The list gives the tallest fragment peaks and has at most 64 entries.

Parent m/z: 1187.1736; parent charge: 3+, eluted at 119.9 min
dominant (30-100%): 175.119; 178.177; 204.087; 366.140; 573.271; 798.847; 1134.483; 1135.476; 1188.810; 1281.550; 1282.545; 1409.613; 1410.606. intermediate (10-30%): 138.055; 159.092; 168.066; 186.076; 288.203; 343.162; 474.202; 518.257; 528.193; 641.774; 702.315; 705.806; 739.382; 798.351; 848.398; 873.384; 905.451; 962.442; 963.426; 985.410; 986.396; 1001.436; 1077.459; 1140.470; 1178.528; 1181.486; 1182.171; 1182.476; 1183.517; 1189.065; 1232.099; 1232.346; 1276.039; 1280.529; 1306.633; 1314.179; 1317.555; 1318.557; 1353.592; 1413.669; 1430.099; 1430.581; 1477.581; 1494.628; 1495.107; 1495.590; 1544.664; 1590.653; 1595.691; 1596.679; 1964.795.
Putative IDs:
  NVEMVEGNQGQMC[+57.0215]INMEWGAFGDNGC[+57.0215]LDDIR: confident, 99%
Mods: carbamidomethylation on C13 and carbamidomethylation on C26
Chemical formula: C145H223N43O52S5
Mass error: +7.3 ppm
Matched intensity: 47%
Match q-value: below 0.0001
From protein: Hexokinase-1 (Hk1, P17710)
Species: Mus musculus
Order taken from the database: N1-E3, G7-N8, G10-M12, N15-E17, G19-A20, G25-L27
Explained peaks:
1134.483,y10
1410.606,y13 13C
1282.545,y11 13C
1281.550,y11
1409.613,y13
175.119,y1
573.271,b5
798.847,y14^2 13C
702.315,b6
1001.436,b9
1318.557,b12 13C
474.202,b4
1317.555,b12
1590.653,b14
343.162,b3
518.257,y4
798.351,y14^2
1077.459,y9
159.092,imm. W
288.203,y2
1181.486,precursor-NH3^3
848.398,y7
962.442,y8
1964.795,b17
1477.581,b13
1595.691,y14
985.410,y17^2
873.384,b8

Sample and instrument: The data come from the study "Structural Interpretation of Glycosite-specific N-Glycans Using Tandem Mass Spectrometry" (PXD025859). Sample details: organism: Mus musculus; material: brain; treatment: untreated; extract: MAX glycopeptide enrichment. Proteins were proteolysed with trypsin. These are HCD spectra acquired on Orbitrap Fusion Lumos.